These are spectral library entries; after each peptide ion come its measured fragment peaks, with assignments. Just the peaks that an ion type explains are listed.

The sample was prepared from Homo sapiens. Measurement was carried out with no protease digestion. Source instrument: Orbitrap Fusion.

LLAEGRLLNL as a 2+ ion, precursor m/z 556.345
132.101	5	y1
199.180	24	a2
227.175	9	b2
229.118	1	y2-NH3
246.145	2	y2
623.351	2	b6-NH3
640.376	3	b6
685.434	16	y6
725.462	2	a7
753.464	2	b7
814.475	16	y7
838.548	3	a8
866.547	4	b8
867.504	2	y8-H2O
868.492	7	y8-NH3
885.513	100	y8
981.571	5	y9-NH3
998.594	14	y9
Conf.: very strong

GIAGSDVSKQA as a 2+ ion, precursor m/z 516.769
101.071	4	imm(Q)
143.118	100	a2
171.112	36	b2
200.102	14	y2-H2O
216.134	26	int(SK)
218.113	9	y2
242.150	12	b3
346.210	12	y3
433.242	15	y4
773.380	23	y8-H2O
774.370	13	y8-NH3
791.387	17	y8
862.426	29	y9
Conf.: very strong

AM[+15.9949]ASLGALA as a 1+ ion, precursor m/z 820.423
203.139	10	y2
219.080	100	b2
242.150	29	int(LGA)
258.144	13	int(SLG)
288.101	21	int(M[+15.9949]AS-H2O)
290.117	53	b3
306.111	12	int(M[+15.9949]AS)
313.187	10	y4-H2O
329.182	30	int(ASLG)
359.138	69	b4-H2O
377.148	34	b4
426.234	19	b5-CH4SO
462.237	17	a5
472.222	17	b5-H2O
483.255	28	b6-CH4SO
490.232	10	b5
513.302	8	y6-H2O
519.259	9	a6
529.243	33	b6-H2O
547.255	23	b6
554.292	58	b7-CH4SO
590.296	15	a7
600.281	30	b7-H2O
618.291	28	b7
667.376	18	b8-CH4SO
Conf.: very strong

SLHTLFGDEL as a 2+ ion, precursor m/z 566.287
110.071	37	imm(H)
120.081	47	imm(F)
132.102	78	y1
173.056	22	int(GD)
173.129	100	a2
201.124	25	b2
239.115	21	int(HT)
243.134	42	y2-H2O
245.077	25	int(DE)
320.173	21	b3-H2O
338.184	60	b3
421.221	57	b4-H2O
439.232	70	b4
534.306	71	b5-H2O
552.315	43	b5
699.385	41	b6
853.417	26	b8-H2O
871.435	76	b8
1000.476	47	b9
Conf.: very strong